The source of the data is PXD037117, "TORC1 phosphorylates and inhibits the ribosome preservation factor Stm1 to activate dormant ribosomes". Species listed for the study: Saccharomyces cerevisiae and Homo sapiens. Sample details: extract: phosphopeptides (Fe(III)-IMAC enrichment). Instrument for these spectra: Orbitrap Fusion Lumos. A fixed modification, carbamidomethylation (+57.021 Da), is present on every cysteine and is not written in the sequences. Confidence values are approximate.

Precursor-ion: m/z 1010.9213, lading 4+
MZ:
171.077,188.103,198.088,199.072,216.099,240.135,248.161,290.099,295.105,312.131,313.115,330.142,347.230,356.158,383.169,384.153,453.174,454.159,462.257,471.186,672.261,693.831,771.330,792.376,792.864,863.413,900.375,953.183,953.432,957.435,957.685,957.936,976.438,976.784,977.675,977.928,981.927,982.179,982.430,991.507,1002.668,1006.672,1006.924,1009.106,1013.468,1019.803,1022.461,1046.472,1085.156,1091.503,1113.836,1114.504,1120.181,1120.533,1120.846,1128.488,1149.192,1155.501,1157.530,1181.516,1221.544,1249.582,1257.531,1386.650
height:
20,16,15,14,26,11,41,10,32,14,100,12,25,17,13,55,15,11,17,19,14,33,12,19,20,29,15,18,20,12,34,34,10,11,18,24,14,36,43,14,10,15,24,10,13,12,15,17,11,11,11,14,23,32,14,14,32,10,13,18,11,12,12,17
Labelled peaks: 248.161 -> y2 | 347.230 -> y3 | 462.257 -> y4 | 792.376 -> y7 | 863.413 -> y8 | 991.507 -> y9 | 1386.650 -> y12 | 693.831 -> y12++ | 216.099 -> b2 | 330.142 -> b3 | 792.864 -> y14-H2O++ | 1022.461 -> y18-H3PO4++ | 1155.501 -> y20-H2O++ | 198.088 -> b2-H2O | 199.072 -> b2-NH3 | 312.131 -> b3-H2O | 313.115 -> b3-NH3 | 383.169 -> b4-H2O | 384.153 -> b4-NH3 | 471.186 -> b5-NH3 | 672.261 -> b7-H3PO4 | 771.330 -> b8-H3PO4 | 900.375 -> b9-H3PO4 | 1128.488 -> b11-H3PO4 | 1257.531 -> b12-H3PO4 | 188.103 -> a2 | 1006.672 -> p-NH3++++ | 1006.924 -> p-NH3++++ isotope
Best hit: QSNASS[Phospho]DVEVEEKETSVS[Phospho]KEDTDHEEKASNEDVTK (prob. 20%) / QSNASS[Phospho]DVEVEEKETSVSKEDT[Phospho]DHEEKASNEDVTK (prob. 20%) / QSNASSDVEVEEKETS[Phospho]VSKEDT[Phospho]DHEEKASNEDVTK (prob. 20%) / QSNASSDVEVEEKETS[Phospho]VS[Phospho]KEDTDHEEKASNEDVTK (prob. 20%)
Neutral mass: 4039.656 Da